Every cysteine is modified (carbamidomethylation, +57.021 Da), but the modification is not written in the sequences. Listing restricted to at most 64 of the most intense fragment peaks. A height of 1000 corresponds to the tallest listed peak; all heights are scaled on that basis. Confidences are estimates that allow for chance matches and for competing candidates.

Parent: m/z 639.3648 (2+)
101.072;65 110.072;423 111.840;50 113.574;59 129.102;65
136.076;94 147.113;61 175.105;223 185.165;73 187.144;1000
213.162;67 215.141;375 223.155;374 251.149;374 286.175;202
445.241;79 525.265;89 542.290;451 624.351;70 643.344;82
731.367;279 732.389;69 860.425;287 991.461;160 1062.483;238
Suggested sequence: HLGTLLTPPNSK (highly likely)
PTMs: none | Elemental formula: C57H96N16O17 | Calculated monoisotopic mass: 1276.7139 Da | Precursor mass error: +0.9 ppm | Share of listed intensity explained: 38% | Protein match: GTP-binding protein (SP_1749, A0A0H2UR97) | Protein positions: 303-314 | Observed mass: 1276.715 Da | Residues whose order the peaks leave open: H1-L2, G3-L6, P9-S11
Annotation:
542.290: y5
110.072: imm H
223.155: a2
251.149: b2
525.265: y5-NH3
643.344: y6
445.241: y4
129.102: y1-H2O
147.113: y1

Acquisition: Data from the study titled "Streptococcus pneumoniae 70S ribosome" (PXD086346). The sample was obtained from Streptococcus pneumoniae TIGR4. Sample conditions: strain: TIGR4; material: purified 70S ribosome; extract: in-gel trypsin digest, three gel slices. Cleaved with trypsin. Measurements were performed with Q Exactive HF as the instrument.